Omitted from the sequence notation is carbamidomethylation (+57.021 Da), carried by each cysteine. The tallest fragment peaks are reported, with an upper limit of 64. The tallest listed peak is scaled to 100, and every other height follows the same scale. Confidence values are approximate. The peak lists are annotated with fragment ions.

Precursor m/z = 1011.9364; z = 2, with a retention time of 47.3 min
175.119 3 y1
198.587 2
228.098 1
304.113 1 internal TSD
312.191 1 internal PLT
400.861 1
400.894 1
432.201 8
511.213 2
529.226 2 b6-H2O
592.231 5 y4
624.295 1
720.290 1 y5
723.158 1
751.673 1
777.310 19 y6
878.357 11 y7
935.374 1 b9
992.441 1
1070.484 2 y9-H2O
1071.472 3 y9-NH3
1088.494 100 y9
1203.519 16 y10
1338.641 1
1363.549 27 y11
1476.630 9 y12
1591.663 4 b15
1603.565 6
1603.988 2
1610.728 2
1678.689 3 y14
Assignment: VGSTSDLCDPLTGQCPCR, very strong
PTMs: only the fixed ones
Calculated mass: 2021.8605 Da
Intensity explained: 87%
Bond coverage: 11 of 17
Precursor neutral mass: 2021.858 Da
Residues the ladder does not order: V1-T4, S5-D6, P10-L11, P16-C17

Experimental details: The sample derives from Schistosoma mansoni. Sample details: material: esophageal fragment of adult worm; time: adult, 45 days after mouse infection. The proteins were cleaved with trypsin. Recorded on Q Exactive HF.